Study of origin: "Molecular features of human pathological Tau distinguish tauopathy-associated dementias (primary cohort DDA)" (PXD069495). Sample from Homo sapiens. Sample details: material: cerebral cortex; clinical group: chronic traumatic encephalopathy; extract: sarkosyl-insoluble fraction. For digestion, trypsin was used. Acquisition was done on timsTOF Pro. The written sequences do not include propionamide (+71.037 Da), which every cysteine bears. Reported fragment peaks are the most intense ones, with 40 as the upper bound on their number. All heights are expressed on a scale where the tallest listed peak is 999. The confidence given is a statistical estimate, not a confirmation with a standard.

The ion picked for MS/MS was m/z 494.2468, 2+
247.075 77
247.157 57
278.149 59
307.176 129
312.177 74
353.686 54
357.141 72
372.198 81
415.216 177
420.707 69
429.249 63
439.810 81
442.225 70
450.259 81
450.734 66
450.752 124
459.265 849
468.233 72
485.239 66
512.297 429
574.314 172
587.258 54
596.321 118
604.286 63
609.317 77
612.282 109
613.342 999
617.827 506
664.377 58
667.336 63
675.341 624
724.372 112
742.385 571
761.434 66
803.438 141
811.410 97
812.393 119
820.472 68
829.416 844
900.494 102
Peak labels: y2 +HR = 312.177, y4 +SL = 512.297, y5 +T = 613.342, y5^2 = 307.176, y6 +E = 742.385, y7 +S = 829.416, y7^2 = 415.216, y8^2 +A = 450.734, y5-NH3 = 596.321, y6-H2O = 724.372, y7-H2O = 811.410, y7-NH3 = 812.393, y8-NH3^2 = 442.225, b4-H2O = 357.141, precursor-H2O^2 = 485.239
Peptide: SASETSLHR
Confidence: very strong
Could also be: nothing close
Theoretical neutral mass: 986.4781 Da
Precursor error: +0.9 ppm
Share of listed intensity explained: 51%
Backbone bonds with an ion: 6 of 8
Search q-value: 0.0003
Taxon: Homo sapiens
Measured neutral mass: 986.479 Da
Peptide ends: one end was not made by the enzyme